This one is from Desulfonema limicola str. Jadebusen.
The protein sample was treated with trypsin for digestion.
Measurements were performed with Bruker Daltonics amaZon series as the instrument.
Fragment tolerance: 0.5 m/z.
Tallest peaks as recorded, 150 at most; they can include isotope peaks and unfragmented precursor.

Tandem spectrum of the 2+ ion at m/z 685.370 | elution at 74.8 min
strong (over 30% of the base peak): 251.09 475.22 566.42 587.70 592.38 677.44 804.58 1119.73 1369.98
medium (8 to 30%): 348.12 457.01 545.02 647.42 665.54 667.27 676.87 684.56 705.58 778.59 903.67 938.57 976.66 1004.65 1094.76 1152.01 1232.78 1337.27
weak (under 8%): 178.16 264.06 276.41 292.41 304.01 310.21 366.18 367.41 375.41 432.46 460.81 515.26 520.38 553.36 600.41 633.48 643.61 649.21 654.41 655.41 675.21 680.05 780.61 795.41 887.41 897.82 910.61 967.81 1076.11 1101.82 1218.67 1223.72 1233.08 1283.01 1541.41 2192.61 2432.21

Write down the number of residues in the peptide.
Residue count: 12.

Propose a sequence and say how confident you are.
HIDTVVIC(cam)GVEK (confident)

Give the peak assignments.
1119.73: y10+; 804.58: y7+; 251.09: b2+; 566.42: b5+; 592.38: y5+; 705.58: y6+; 1094.76: b10+; 778.59: b7+; 1232.78: y11+; 938.57: b8+; 1004.65: y9+; 903.67: y8+; 647.42: b6-H2O+; 665.54: b6+; 366.18: b3+; 276.41: y2+; 910.61: a8+; 432.46: y4+; 1223.72: b11+; 375.41: y3+; 1101.82: y10-H2O+

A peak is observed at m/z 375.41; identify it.
m/z 375.41 is assigned as y3+, that is, the last 3 residues (VEK), charge 1+.

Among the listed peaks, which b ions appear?
b2, b3, b5, b6, b7, b8, b10 and b11.